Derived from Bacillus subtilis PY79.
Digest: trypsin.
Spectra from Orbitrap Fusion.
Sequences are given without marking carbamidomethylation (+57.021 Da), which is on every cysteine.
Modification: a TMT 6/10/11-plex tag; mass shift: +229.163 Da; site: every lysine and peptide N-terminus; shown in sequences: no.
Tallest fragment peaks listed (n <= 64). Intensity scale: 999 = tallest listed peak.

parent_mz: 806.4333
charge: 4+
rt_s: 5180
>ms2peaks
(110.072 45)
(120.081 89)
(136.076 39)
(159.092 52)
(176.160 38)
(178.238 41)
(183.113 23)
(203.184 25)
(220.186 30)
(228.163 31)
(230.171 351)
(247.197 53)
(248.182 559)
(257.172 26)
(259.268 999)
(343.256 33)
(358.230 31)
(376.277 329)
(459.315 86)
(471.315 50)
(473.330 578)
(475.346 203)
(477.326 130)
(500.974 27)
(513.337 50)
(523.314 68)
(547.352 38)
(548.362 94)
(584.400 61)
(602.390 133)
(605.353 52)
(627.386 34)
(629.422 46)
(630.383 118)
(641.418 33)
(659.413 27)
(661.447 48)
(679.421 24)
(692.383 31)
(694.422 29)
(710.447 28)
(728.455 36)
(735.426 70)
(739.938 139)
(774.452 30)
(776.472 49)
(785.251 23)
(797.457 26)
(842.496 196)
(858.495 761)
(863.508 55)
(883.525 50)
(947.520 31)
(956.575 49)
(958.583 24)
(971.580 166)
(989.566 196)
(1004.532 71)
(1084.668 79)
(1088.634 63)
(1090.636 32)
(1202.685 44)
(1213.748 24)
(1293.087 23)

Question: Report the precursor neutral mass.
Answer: Using (m/z − 1.00728) × 4, the mass is 3221.704 Da.

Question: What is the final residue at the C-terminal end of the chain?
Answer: K, that is, lysine.

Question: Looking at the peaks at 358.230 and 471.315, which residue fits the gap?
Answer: The match is leucine or isoleucine (L/I): gap 113.085, residue mass 113.084.

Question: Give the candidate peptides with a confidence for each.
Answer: QLIGSNFVNQAQQTM(ox)NINISDLATK
ID confidence: 99%

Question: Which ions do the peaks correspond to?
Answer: immonium F = 120.08; intact tag = 230.17; b(1) = 358.23; y(1) = 376.28; y(2)-H2O = 459.32; b(2) = 471.32; y(2) = 477.33; y(3) = 548.36; b(3) = 584.40; b(4) = 641.42; y(4) = 661.45; b(5)-H2O = 710.45; b(5) = 728.46; y(5) = 776.47; b(6) = 842.50; y(6) = 863.51; y(7)-H2O = 958.58; b(7) = 989.57; b(8) = 1088.63; y(8) = 1090.64; b(9) = 1202.69

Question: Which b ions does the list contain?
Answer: b1, b2, b3, b4, b5, b6, b7, b8 and b9.

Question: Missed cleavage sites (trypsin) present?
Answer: Zero missed sites.

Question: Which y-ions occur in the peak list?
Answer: y1, y2, y3, y4, y5, y6 and y8.

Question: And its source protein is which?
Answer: Putative transport protein YubA (yubA, O32086), residues 132 to 156.